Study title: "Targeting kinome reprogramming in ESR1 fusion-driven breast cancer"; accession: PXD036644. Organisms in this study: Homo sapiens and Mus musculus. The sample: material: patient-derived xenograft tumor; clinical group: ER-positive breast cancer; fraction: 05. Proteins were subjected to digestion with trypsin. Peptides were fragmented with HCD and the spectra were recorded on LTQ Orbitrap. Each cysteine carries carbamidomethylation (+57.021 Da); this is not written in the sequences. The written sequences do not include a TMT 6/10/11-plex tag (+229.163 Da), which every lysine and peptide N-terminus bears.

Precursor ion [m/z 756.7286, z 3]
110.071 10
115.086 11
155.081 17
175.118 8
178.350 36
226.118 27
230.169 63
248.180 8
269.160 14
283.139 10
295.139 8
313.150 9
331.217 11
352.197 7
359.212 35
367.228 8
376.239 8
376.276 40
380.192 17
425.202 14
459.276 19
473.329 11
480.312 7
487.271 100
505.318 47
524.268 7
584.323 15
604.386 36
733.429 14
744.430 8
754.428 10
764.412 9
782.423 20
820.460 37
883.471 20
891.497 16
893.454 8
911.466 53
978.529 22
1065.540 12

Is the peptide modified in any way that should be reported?
No modification to report.

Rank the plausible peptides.
EQPPTEPGPQSASEVEK (0.99)

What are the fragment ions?
mz,ion
155.08,internal PG
226.12,internal QP
230.17,whole tag
283.14,internal GPQ
295.14,internal PQS-H2O
313.15,internal PQS
331.22,a1
359.21,b1
376.28,y1
380.19,internal PGPQ
425.20,internal PPTE
459.28,a2
487.27,b2
505.32,y2
584.32,b3
604.39,y3
733.43,y4
754.43,a5
764.41,b5-H2O
782.42,b5
820.46,y5
883.47,a6
891.50,y6
893.45,b6-H2O
911.47,b6
978.53,y7
1065.54,b8